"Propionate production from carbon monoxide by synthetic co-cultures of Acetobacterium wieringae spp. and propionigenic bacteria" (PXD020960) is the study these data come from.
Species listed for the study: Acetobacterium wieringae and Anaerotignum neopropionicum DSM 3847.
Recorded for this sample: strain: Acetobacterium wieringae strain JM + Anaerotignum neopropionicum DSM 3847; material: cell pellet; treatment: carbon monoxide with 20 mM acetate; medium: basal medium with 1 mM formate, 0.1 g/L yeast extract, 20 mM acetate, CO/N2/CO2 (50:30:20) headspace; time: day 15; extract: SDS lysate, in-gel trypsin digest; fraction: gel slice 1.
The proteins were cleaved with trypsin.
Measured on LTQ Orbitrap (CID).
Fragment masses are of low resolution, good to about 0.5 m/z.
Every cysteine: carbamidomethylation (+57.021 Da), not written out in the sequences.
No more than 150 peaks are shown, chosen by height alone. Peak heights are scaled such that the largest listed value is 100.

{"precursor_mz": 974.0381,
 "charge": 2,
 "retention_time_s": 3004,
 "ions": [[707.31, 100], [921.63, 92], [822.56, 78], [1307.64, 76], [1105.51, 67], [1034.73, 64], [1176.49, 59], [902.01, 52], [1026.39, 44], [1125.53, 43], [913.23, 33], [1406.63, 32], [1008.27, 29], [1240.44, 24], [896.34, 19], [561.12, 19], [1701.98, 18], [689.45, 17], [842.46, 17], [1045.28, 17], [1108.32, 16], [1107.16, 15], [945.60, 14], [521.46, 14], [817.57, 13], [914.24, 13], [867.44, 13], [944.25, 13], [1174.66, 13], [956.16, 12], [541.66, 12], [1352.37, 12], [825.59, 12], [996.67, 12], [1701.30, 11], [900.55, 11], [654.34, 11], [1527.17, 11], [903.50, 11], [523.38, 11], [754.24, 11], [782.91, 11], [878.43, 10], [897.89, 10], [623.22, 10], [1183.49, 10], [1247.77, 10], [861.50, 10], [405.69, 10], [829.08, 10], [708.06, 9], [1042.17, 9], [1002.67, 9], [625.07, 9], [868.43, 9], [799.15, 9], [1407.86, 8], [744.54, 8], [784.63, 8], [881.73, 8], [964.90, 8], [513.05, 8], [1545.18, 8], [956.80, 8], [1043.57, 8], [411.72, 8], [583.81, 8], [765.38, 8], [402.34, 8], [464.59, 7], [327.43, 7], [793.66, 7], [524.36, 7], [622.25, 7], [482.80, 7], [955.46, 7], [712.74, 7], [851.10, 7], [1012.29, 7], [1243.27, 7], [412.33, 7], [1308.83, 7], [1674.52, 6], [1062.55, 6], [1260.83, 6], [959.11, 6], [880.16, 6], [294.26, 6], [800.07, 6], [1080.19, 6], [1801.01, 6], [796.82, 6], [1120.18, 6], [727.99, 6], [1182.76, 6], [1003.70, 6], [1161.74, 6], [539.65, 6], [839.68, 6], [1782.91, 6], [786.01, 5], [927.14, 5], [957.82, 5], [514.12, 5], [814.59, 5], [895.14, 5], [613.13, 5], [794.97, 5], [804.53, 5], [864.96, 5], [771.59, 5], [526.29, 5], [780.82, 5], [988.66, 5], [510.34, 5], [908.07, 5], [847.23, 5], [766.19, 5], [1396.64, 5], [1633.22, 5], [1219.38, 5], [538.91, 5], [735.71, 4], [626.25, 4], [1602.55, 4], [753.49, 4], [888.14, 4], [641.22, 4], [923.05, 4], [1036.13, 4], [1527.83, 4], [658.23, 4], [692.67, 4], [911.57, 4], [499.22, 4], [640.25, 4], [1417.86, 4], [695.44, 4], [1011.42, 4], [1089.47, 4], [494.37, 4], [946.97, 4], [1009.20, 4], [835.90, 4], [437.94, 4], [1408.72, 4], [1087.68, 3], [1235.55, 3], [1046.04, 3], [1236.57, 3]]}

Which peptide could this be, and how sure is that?
EALNLVMAALVDPAHGVVK - very high

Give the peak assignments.
y4 at 402.34, b5-H2O at 523.38, b6-H2O at 622.25, b6-NH3 at 623.22, b6 at 640.25, y13(2+) at 654.34, y7-H2O at 689.45, y7 at 707.31, b7-NH3 at 754.24, y16(2+) at 817.57, y8 at 822.56, b8 at 842.46, b9-NH3 at 896.34, y9-H2O at 903.50, b9 at 913.23, b9 13C at 914.24, y9 at 921.63, b10 at 1026.39, y10 at 1034.73, y11 at 1105.51, b11 at 1125.53, y12 at 1176.49, b12 at 1240.44, y13 at 1307.64, y13 13C at 1308.83, y14 at 1406.63, b15-H2O at 1527.83, b17 at 1701.98, b18-H2O at 1782.91

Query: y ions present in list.
y4, y7, y8, y9, y10, y11, y12, y13, y14 and y16.

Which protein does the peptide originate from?
Acetate kinase (ackA, A0A1F2PLX2, Acetobacterium wieringae), residues 62 to 80.

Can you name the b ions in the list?
b6, b8, b9, b10, b11, b12 and b17.